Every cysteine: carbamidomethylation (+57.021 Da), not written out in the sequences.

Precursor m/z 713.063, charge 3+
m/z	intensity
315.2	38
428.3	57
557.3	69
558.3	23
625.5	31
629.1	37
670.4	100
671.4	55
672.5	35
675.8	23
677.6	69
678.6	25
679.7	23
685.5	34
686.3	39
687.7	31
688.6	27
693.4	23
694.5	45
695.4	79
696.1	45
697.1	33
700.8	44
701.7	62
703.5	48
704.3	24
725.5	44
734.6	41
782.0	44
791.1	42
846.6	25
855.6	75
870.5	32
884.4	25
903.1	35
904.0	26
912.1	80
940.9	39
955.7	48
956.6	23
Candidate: LNSAEKPGDLLESLLELPAK 0.90
Modifications: none
Elemental formula: C95H161N23O32
Theoretical neutral mass: 2136.1678 Da
Bond coverage: 5 of 19
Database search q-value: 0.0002
Precursor neutral mass: 2136.167 Da
Order not shown by the fragments: L1-N2, S3-E12, S13-L14, L17-K20
Annotation: 315.2 y3 or b3; 428.3 y4; 557.3 y5; 558.3 y5 13C; 670.4 y6; 671.4 y6 13C; 734.6 b14^2; 791.1 b15^2; 846.6 b16-H2O^2; 855.6 b16^2; 870.5 y8; 884.4 a9; 912.1 y17^2 or b17^2; 955.7 y18^2

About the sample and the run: The proteins were cleaved with trypsin. Fragment ions were generated by CID. Fragment m/z values are accurate only to about 0.5.